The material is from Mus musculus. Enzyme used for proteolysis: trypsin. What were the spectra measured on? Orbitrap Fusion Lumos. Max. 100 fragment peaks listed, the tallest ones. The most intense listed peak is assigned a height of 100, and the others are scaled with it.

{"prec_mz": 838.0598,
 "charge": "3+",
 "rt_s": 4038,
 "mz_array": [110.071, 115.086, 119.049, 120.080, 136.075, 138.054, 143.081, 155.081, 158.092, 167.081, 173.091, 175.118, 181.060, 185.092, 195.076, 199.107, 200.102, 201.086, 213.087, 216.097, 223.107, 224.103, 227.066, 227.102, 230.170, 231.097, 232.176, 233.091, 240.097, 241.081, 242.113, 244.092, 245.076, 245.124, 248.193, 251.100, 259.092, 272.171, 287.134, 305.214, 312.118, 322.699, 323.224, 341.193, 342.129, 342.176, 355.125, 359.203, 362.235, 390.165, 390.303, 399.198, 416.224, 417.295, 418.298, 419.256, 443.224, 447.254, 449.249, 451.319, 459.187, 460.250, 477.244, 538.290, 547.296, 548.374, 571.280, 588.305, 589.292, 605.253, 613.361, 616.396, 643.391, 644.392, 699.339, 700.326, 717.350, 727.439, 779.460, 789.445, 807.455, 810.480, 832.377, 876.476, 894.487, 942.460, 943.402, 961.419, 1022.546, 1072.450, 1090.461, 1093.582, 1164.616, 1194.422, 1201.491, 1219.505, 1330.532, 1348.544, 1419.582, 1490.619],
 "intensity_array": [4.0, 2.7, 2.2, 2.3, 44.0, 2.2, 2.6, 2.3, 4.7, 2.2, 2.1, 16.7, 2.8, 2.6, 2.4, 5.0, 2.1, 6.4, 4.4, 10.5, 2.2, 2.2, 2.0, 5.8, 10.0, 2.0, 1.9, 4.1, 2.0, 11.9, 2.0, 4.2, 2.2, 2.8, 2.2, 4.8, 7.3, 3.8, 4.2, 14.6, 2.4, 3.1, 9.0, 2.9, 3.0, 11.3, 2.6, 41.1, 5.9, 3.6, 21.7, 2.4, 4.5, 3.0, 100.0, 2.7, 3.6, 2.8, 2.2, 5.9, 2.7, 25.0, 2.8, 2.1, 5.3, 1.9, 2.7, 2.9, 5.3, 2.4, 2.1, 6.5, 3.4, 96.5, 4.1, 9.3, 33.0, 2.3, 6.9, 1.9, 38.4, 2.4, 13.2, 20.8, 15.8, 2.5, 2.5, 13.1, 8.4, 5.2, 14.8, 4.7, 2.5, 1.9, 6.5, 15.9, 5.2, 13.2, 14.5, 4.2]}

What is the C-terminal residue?
R, that is, arginine.

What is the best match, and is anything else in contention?
(tmtpro)-LPEYSQAAEEEEDQETPSR, almost certain

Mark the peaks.
b1	418.298
b3	644.392
Y immonium	136.075
y3	359.203
b4	807.455
y6	717.350
y4	460.250
a1	390.303
b5-H2O	876.476
y1	175.118
y10	1219.505
b5	894.487
y9	1090.461
intact tag	305.214
y12	1419.582
y7	832.377
y11	1348.544
y8	961.419
int EE-H2O	241.081
y3-NH3	342.176
int SQ	216.097
y6-NH3	700.326
b6	1022.546
int EE	259.092
a4	779.460
a3	616.396
y10-H2O	1201.491
int AE	201.086
int PE	227.102
y5	589.292
y9-H2O	1072.450
y11-H2O	1330.532
int TP	199.107
int YS	251.100
y1-NH3	158.092
b7	1093.582
int ET-H2O	213.087
int DQ	244.092
y13	1490.619
int SQA	287.134
y6-H2O	699.339
int YS-H2O	233.091
int PEY	390.165
y4-NH3	443.224
y3-H2O	341.193
y2-NH3	245.124
int AA-CO	115.086
y5-H2O	571.280
int AA	143.081
int PS	185.092
y8-H2O	943.402
b8	1164.616
int PEYSQ	605.253
int YS-CO	223.107
int ED	245.076
int PS-H2O	167.081
int QA	200.102
int AE-CO	173.091
int ET	231.097
int ED-H2O	227.066
b4-H2O	789.445